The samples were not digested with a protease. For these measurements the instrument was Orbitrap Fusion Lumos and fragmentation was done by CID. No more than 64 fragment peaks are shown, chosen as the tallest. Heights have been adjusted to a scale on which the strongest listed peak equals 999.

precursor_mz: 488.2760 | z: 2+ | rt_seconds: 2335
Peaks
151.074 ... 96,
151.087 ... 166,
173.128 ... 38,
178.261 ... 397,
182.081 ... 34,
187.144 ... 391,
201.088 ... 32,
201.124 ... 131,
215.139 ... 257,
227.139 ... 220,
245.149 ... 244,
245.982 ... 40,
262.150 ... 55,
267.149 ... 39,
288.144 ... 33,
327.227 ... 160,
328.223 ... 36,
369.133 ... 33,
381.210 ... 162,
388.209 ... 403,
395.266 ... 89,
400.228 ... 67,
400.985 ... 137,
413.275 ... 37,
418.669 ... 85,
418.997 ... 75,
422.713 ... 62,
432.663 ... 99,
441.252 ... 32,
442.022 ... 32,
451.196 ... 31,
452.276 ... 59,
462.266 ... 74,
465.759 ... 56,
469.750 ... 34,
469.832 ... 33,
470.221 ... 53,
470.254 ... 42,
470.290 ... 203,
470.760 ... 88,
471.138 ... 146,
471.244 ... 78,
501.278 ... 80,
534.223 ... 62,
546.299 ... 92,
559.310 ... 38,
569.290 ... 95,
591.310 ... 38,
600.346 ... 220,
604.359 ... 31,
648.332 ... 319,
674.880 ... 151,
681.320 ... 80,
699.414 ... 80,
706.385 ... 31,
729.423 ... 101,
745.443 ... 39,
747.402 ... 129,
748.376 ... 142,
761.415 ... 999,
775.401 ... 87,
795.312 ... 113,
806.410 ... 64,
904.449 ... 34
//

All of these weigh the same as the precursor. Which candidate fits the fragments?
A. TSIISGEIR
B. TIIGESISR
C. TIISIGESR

B = TIIGESISR.

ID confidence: confident
Labelled peaks:
| m/z | ion |
|---|---|
| 262.15 | y2 |
| 462.27 | y4 |
| 591.31 | y5 |
| 648.33 | y6 |
| 761.42 | y7 |
| 381.21 | y7++ |
| 215.14 | b2 |
| 328.22 | b3 |
| 187.14 | a2 |